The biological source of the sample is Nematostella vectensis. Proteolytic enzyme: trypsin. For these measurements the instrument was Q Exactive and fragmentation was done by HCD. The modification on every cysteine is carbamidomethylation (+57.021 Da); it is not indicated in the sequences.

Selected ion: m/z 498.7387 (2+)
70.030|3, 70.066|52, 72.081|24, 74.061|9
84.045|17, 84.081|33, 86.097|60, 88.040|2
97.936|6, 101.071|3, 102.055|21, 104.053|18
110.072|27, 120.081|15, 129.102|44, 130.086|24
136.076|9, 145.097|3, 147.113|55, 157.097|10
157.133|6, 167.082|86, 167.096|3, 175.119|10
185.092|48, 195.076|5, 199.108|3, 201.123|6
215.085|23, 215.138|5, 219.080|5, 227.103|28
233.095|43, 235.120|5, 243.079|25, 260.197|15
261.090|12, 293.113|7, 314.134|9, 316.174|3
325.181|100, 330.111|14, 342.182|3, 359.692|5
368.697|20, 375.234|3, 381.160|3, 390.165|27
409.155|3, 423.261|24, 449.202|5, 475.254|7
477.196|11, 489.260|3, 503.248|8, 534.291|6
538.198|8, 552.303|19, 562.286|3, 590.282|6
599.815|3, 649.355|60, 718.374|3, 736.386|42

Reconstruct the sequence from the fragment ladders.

With m/z 498.7387 and charge 2+, the precursor has a neutral mass of 995.463 Da.

The y ladder begins at 19.018 (water plus a proton) and is read from the C-terminus:
y1 147.113: +128.095 = K
y2 260.197: +113.084 = L/I
y3 423.261: +163.064 = Y
y4 552.303: +129.042 = E
y5 649.355: +97.052 = P
y6 736.386: +87.031 = S
Difference between MH+ and the last y ion: 260.08 = a gap (could be E + M, in either order)

Partial sequence: [gap 260.08]SPEYLK. Read L as L or I.

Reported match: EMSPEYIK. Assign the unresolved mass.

260.08: EM, 260.083 by calculation
Its calculated mass is 995.463 Da, and the precursor gives 995.463.

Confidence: 99%
Explained peaks: 70.066 -> Imm-P | 84.045 -> Imm-E-18 | 84.081 -> Imm-K-17 | 86.097 -> Imm-L/I | 102.055 -> a1 | 104.053 -> Imm-M | 129.102 -> y1-18 | 130.086 -> y1-17 | 136.076 -> Imm-Y | 147.113 -> y1 | 157.097 -> int SP-28 | 167.082 -> int SP-18 | 185.092 -> int SP | 199.108 -> int PE-28 | 219.080 -> int MS | 227.103 -> int PE | 233.095 -> a2 | 243.079 -> b2-18 | 260.197 -> y2 | 261.090 -> b2 | 293.113 -> int EY | 314.134 -> int SPE | 316.174 -> y5-18^2 | 325.181 -> y5^2 | 330.111 -> b3-18 | 359.692 -> y6-18^2 | 368.697 -> y6^2 | 390.165 -> int PEY | 423.261 -> y3 | 477.196 -> int SPEY | 503.248 -> int PEYI | 534.291 -> y4-18 | 552.303 -> y4 | 649.355 -> y5 | 718.374 -> y6-18 | 736.386 -> y6